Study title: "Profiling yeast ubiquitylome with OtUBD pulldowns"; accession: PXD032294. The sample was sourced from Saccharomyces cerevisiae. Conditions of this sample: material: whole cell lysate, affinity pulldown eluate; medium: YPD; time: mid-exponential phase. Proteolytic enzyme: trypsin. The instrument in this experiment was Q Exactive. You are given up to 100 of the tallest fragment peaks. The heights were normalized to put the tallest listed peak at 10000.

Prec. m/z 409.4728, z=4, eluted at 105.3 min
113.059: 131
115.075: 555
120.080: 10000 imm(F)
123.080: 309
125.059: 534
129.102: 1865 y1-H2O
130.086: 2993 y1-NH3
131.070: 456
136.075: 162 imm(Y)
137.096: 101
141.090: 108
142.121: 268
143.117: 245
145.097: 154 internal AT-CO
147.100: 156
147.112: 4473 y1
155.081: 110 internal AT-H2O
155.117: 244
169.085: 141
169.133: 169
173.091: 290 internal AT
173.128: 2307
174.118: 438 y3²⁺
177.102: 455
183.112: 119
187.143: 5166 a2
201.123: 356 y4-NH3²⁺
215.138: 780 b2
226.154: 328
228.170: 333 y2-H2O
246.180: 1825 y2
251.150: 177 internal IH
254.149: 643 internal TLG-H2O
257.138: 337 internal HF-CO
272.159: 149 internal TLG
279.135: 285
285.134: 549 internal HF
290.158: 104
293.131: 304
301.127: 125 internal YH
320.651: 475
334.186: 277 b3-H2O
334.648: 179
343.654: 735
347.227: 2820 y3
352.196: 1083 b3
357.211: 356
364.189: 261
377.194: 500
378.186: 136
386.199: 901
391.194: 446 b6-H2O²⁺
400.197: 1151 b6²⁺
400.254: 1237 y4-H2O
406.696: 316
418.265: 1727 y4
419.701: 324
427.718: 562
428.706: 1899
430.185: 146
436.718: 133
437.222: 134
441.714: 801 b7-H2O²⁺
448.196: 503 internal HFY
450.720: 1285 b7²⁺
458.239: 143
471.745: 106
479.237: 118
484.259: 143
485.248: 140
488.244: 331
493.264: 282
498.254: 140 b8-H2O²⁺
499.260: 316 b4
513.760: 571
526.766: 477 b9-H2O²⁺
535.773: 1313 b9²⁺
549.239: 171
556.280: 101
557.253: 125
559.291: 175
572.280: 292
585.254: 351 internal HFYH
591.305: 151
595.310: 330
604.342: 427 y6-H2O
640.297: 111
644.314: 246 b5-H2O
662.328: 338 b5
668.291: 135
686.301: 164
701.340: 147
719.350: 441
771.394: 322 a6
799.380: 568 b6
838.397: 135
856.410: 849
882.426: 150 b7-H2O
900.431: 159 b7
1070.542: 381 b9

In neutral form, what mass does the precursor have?
1633.862 Da, where the mass equals 4 times (m/z − 1.00728).

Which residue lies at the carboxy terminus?
Residue: lysine (K).

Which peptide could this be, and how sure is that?
- TIHFYHTLGFATVK: near certain

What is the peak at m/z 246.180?
The ion y2 gives the peak at m/z 246.180; it corresponds to the last 2 residues (VK), charge 1+.

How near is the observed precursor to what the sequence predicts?
The calculated m/z is 409.4727, so the error is +0.3 ppm.

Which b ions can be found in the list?
b2, b3, b4, b5, b6, b7 and b9.

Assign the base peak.
You are looking at imm(F) at m/z 120.080, which corresponds to the immonium ion of phenylalanine.